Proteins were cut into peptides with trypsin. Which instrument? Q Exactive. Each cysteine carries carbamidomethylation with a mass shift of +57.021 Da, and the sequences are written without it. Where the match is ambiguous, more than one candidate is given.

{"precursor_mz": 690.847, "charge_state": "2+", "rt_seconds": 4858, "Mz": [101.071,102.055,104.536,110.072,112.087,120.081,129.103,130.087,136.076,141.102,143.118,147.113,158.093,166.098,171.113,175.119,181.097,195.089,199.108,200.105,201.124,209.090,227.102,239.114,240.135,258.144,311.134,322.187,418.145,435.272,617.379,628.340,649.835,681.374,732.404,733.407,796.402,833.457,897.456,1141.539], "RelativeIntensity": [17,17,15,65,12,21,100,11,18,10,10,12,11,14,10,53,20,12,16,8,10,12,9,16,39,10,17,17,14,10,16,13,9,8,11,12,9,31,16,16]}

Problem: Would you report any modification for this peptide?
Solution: Yes, namely oxidation on M7.

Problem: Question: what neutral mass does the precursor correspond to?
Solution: Neutral mass: 1379.679 Da; formula: (m/z − 1.00728) × 2.

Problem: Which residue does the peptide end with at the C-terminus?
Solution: Residue: arginine (R).

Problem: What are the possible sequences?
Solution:
1. EPEKTDM[Oxidation]VIFR 99%

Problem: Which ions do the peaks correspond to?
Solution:
102.055: a1
112.087: imm. R-NH3
120.081: imm. F
158.093: y1-NH3
175.119: y1
199.108: a2
209.090: b2-H2O
227.102: b2
322.187: y2
435.272: y3
617.379: y5-CH4SO
681.374: y5
732.404: y6-CH4SO
796.402: y6
833.457: y7-CH4SO
897.456: y7

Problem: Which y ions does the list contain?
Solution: y1, y2, y3, y5, y6 and y7.

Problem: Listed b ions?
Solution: b2.

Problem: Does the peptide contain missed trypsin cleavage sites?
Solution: The sequence shows 1: after K4.